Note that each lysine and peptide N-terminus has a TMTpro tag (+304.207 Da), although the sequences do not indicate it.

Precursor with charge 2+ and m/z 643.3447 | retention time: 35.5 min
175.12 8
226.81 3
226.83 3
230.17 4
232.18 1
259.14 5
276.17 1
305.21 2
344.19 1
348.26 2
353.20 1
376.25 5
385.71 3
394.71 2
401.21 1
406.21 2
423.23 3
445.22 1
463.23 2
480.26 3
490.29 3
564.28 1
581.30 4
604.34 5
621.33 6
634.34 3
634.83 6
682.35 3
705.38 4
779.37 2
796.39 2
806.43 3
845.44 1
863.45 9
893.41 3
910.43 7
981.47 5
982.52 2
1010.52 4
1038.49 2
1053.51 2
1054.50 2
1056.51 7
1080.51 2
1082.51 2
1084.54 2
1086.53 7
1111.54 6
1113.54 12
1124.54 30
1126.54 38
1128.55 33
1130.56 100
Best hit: ANNTTGFTR 0.99
Modifications: only the fixed ones | Monoisotopic mass: 1284.6747 Da | Error: +0.1 ppm | Share of listed intensity explained: 25% | Precursor neutral mass: 1284.675 Da | Residues the ladder does not order: none
Labelled peaks: 863.45 = b6, 175.12 = y1, 910.43 = y8, 634.83 = precursor-NH3 2+, 604.34 = b3, 259.14 = y2-NH3, 376.25 = b1, 581.30 = y5, 705.38 = b4, 1010.52 = b7, 634.34 = precursor-H2O 2+, 480.26 = y4, 806.43 = b5, 490.29 = b2, 682.35 = y6, 893.41 = y8-NH3, 305.21 = cleaved tag, 796.39 = y7, 348.26 = a1, 779.37 = y7-NH3, 982.52 = a7, 406.21 = y3-NH3, 463.23 = y4-NH3, 564.28 = y5-NH3, 845.44 = b6-H2O, 276.17 = y2

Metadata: The peptides come from proteins digested with trypsin. MS/MS acquired on Orbitrap Fusion Lumos.